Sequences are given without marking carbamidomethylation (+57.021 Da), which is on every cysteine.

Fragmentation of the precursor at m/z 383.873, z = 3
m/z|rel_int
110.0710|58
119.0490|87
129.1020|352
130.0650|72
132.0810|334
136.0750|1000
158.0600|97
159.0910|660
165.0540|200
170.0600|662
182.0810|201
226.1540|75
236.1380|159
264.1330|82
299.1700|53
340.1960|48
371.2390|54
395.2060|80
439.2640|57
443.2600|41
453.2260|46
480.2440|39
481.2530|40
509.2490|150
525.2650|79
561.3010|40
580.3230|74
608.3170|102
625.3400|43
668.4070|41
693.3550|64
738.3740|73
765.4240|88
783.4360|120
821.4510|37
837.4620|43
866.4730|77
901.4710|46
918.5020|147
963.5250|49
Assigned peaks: [(182.0810, "y1 +Y"), (525.2650, "y4 +KTN"), (738.3740, "y6 +NV"), (866.4730, "y7 +K"), (963.5250, "y8 +P"), (625.3400, "b5"), (395.2060, "b3-NH3"), (509.2490, "b4-NH3"), (608.3170, "b5-NH3"), (837.4620, "b7-NH3"), (226.1540, "internal PK"), (340.1960, "internal PKN"), (439.2640, "internal PKNV"), (443.2600, "internal NVKT"), (668.4070, "internal PKNVKT"), (136.0750, "Imm-Y"), (159.0910, "Imm-W")]
Plausible peptides:
1) WPKNVKTNY (high)
Mods: none | Chemical formula: C54H80N14O14 | Calculated mass: 1148.5978 Da | Intensity explained: 49% | Backbone bonds with an ion: 5 of 8 | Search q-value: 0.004 | Source protein: Parafibromin (CDC73, Q6P1J9) | Precursor neutral mass: 1148.597 Da | Residues the ladder does not order: N4-V5, K6-N8

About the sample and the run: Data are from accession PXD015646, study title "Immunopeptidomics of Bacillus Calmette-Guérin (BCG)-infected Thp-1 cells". The sample: organism: Homo sapiens infected with Mycobacterium bovis BCG; strain: THP-1; material: macrophage-like cells (PMA-differentiated); treatment: infection with BCG-GFP; extract: HLA class I-bound peptides (W6/32 immunoprecipitation); fraction: pooled odd HPLC fractions. No digest: the peptides were measured without adding a protease. Which instrument? Orbitrap Fusion Lumos.